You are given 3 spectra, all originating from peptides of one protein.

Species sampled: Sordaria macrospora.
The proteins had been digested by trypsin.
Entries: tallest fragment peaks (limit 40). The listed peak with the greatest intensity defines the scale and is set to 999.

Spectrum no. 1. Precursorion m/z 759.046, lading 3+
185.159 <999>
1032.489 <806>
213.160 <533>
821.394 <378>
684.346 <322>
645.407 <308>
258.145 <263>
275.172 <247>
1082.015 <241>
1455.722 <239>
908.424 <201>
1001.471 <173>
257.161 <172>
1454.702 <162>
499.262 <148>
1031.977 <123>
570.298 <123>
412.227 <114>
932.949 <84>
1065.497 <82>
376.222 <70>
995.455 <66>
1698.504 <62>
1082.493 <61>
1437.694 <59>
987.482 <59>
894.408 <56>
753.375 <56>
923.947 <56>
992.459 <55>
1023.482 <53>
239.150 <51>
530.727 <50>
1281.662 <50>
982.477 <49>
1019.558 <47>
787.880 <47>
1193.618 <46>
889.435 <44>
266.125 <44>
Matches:
#1 IVYLRPGYGSSSSSHNASHQK (near certain, 99%)
Peak assignments: [(213.160, "b_2"), (257.161, "y_2-18"), (258.145, "y_2-17"), (266.125, "int HQ"), (275.172, "y_2"), (376.222, "b_3"), (412.227, "y_3"), (499.262, "y_4"), (570.298, "y_5"), (645.407, "b_5"), (684.346, "y_6"), (753.375, "prec-17^3"), (787.880, "b_15-17^2"), (821.394, "y_7"), (908.424, "y_8"), (923.947, "b_18-17^2"), (992.459, "b_19-17^2"), (995.455, "y_9"), (1019.558, "b_9"), (1023.482, "y_19-17^2"), (1031.977, "y_19^2"), (1082.493, "y_10"), (1193.618, "b_11"), (1437.694, "b_14-17"), (1454.702, "b_14")]

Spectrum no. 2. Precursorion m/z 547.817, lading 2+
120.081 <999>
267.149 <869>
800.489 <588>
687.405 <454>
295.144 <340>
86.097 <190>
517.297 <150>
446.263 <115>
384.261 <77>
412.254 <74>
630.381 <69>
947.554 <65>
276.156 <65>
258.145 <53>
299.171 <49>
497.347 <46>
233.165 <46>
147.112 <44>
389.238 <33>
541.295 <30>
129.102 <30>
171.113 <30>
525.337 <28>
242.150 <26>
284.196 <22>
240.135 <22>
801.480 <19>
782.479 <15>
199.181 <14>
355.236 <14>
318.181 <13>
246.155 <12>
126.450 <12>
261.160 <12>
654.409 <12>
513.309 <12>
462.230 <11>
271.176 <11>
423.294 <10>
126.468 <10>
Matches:
#1 FFLGLAGIEK (near certain, 99%)
Peak assignments: [(86.097, "Imm-L/I"), (120.081, "Imm-F"), (129.102, "y_1-18"), (147.112, "y_1"), (171.113, "int LG"), (233.165, "int FL-28"), (242.150, "int GLA"), (258.145, "y_2-18"), (261.160, "int FL"), (267.149, "a_2"), (276.156, "y_2"), (284.196, "int LGL"), (295.144, "b_2"), (299.171, "int GLAG"), (318.181, "int FLG"), (355.236, "int LGLA"), (389.238, "y_3"), (446.263, "y_4"), (517.297, "y_5"), (630.381, "y_6"), (687.405, "y_7"), (782.479, "y_8-18"), (800.489, "y_8"), (947.554, "y_9")]

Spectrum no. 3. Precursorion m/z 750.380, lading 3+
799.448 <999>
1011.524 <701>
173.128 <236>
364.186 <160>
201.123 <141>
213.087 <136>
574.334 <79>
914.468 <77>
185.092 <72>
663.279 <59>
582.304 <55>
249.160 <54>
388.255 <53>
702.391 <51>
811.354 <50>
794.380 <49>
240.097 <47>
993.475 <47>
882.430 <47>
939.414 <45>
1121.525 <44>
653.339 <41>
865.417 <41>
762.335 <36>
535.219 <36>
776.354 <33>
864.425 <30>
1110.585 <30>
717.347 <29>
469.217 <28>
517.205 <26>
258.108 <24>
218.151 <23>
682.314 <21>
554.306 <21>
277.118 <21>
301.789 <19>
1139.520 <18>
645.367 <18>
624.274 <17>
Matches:
#1 TVYIGGSGFEQVPDPGAWGLAK (near certain, 99%)
Peak assignments: [(173.128, "a_2"), (185.092, "int PD-28"), (201.123, "b_2"), (213.087, "int PD"), (218.151, "y_2"), (240.097, "int EQ-18"), (258.108, "int EQ"), (277.118, "int FE"), (364.186, "b_3"), (388.255, "y_4"), (469.217, "int PGAWG"), (574.334, "y_5"), (582.304, "int PGAWGL"), (624.274, "int PDPGAW"), (645.367, "y_6"), (702.391, "y_7"), (717.347, "b_8-18"), (799.448, "y_8"), (864.425, "b_9-18"), (882.430, "b_9"), (914.468, "y_9"), (993.475, "b_10-18"), (1011.524, "y_10"), (1110.585, "y_11"), (1121.525, "b_11-18"), (1139.520, "b_11")]

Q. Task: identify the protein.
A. Dihydroxyacetone kinase (SMACR_02626, A0A8S9A4M4).

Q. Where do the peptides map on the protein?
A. IVYLRPGYGSSSSSHNASHQK (36-56), TVYIGGSGFEQVPDPGAWGLAK (589-610), FFLGLAGIEK (611-620).

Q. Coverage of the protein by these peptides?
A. 8% coverage, from 53 of 650 residues.